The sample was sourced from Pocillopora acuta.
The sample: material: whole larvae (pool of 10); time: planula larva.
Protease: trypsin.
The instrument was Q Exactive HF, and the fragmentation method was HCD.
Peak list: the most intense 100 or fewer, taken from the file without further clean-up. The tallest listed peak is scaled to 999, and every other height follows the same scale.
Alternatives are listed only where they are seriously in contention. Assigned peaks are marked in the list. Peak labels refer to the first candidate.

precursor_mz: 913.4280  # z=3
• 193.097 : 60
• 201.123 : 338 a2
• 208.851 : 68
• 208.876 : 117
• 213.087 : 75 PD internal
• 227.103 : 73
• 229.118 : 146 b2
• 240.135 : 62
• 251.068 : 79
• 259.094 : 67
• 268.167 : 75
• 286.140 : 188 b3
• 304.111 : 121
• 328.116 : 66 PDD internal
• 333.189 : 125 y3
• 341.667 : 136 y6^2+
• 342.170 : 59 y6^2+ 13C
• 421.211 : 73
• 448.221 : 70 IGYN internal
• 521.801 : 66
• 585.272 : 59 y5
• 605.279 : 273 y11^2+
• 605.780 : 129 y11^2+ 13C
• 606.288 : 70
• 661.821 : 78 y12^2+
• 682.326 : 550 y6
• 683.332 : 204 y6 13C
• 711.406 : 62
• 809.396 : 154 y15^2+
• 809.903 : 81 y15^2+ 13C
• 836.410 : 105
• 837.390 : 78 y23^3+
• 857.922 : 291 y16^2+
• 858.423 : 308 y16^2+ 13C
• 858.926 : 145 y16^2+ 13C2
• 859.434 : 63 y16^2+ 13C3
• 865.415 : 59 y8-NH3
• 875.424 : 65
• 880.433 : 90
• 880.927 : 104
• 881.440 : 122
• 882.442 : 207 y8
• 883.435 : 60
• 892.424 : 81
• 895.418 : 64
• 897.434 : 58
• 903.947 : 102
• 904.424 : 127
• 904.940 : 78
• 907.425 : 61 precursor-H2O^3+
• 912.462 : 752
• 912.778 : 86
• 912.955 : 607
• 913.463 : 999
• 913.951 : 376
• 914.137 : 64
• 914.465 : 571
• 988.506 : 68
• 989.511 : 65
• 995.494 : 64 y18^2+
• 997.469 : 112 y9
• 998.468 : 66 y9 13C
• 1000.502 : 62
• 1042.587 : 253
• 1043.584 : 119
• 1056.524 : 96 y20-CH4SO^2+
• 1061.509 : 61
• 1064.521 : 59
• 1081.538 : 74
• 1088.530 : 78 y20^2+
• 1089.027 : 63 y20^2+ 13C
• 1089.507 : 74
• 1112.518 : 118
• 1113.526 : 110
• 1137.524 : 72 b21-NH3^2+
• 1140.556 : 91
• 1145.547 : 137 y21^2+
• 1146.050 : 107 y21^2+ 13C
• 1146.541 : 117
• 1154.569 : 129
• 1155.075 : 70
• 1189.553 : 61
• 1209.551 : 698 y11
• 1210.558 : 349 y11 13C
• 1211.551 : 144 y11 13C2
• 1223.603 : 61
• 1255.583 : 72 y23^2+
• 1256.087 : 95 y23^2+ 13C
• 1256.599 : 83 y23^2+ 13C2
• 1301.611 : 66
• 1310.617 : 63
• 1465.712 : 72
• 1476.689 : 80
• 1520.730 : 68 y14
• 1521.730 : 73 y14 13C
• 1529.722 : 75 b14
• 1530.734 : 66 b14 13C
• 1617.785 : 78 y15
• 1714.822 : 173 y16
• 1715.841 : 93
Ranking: {"DIGYNGEM(ox)KPPPTLPDDSLPHDASR": "99%"}
Calculated monoisotopic mass: 2737.2654 Da
Precursor mass error: -1.2 ppm
Matched intensity: 47%
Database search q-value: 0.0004
Protein match: Aminotransferase class V domain-containing protein (PMEA_00034524, A0AAU9Y284)
Precursor neutral mass: 2737.262 Da
Residues the ladder does not order: D1-I2, G6-E7, M8-K9, P12-T13, P15-D16, S18-L19, H21-D22, A23-R25